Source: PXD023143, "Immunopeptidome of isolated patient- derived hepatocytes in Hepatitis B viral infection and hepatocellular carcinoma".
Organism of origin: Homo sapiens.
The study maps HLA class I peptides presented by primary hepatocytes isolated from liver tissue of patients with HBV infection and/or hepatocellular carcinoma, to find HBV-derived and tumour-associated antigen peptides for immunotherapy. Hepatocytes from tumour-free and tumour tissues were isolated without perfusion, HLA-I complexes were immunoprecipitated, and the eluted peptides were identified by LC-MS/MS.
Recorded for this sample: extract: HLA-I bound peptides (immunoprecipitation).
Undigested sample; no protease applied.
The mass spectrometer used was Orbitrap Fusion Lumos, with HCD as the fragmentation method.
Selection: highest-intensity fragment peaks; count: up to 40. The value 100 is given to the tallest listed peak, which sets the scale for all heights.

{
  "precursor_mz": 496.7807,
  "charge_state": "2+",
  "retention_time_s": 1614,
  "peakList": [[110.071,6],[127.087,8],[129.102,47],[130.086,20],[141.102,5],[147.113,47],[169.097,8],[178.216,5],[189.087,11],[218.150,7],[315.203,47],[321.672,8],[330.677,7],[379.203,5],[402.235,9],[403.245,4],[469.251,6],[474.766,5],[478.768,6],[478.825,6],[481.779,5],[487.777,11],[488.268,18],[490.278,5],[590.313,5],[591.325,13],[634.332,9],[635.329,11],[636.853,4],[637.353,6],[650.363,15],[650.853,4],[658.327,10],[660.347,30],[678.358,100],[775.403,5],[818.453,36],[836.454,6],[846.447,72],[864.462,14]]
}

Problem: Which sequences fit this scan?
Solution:
1) RVFSTSPAK: 0.99

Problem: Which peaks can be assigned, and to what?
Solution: y1-18 129.102 | y1-17 130.086 | internal PA-28 141.102 | y1 147.113 | internal PA 169.097 | internal ST 189.087 | y2 218.150 | y3 315.203 | b6-18^2+ 330.677 | b7-18^2+ 379.203 | y4 402.235 | b3 403.245 | prec-18^2+ 487.777 | prec-17^2+ 488.268 | b4 490.278 | y6 590.313 | b5 591.325 | a6 650.363 | b6-18 660.347 | b6 678.358 | b7 775.403 | a8 818.453 | y8 836.454 | b8 846.447

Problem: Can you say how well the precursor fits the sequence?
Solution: Theory gives m/z 496.7798; the error is then +1.8 ppm.